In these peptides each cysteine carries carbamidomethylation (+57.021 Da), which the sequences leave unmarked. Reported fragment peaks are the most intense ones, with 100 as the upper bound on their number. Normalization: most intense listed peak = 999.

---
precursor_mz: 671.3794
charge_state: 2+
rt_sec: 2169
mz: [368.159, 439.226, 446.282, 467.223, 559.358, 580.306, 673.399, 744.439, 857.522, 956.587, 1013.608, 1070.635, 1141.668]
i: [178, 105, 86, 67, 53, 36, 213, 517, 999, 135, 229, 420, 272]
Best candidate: EAAGGVLANLALSR, 99%
Modified residues: none; Elemental formula: C57H100N18O19; Mass error: +2.3 ppm; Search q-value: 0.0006; Residues whose order the peaks leave open: E1-A2, L10-R14
Assigned peaks: {"y5": 559.358, "y6": 673.399, "y7": 744.439, "y8": 857.522, "y9": 956.587, "y10": 1013.608, "y11": 1070.635, "y12": 1141.668, "b5-H2O": 368.159, "b6-H2O": 467.223, "b7-H2O": 580.306}

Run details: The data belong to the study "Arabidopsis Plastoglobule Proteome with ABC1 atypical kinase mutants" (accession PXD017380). Source species: Arabidopsis thaliana. Recorded for this sample: strain: Col-0; time: 2.5 weeks growth; medium: soil, 16 hour photoperiod. Cleaved with trypsin. For these measurements the instrument was Q Exactive.